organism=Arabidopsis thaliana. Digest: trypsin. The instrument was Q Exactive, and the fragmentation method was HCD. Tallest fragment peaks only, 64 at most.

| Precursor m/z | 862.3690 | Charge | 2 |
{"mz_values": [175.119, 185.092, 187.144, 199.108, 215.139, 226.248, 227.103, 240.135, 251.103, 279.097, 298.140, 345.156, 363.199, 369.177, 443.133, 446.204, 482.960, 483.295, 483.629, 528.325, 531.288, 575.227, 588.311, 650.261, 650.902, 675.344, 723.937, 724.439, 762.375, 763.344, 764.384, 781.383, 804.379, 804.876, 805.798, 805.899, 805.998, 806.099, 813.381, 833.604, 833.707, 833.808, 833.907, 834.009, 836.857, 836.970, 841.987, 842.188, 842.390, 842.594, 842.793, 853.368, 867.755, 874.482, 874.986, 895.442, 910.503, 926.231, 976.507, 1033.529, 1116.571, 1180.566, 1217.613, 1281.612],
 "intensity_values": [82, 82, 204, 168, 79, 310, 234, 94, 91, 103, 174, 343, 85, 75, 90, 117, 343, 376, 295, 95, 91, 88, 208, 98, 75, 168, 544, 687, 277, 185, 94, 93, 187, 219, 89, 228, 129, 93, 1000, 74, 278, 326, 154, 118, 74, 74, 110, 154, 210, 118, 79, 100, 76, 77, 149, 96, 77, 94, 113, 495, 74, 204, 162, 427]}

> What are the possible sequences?
S(+79.97)FQTM(+15.99)GITSSGPASTR
Chance of being right: 99%

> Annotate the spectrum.
813.381 parent-H3PO4^2+ | 1033.529 y11 | 1281.612 y13 | 345.156 b3-H3PO4 | 762.375 y8 | 588.311 y6 | 1180.566 y12 | 763.344 b7-H3PO4 | 675.344 y7 | 1217.613 y13-CH4SO | 446.204 b4-H3PO4 | 976.507 y10 | 853.368 parent-H2O^2+ | 650.261 b6-H3PO4 | 531.288 y5 | 443.133 b3 | 363.199 y3 | 175.119 y1 | 1116.571 y12-CH4SO

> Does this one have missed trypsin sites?
Zero missed sites.

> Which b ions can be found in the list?
b3.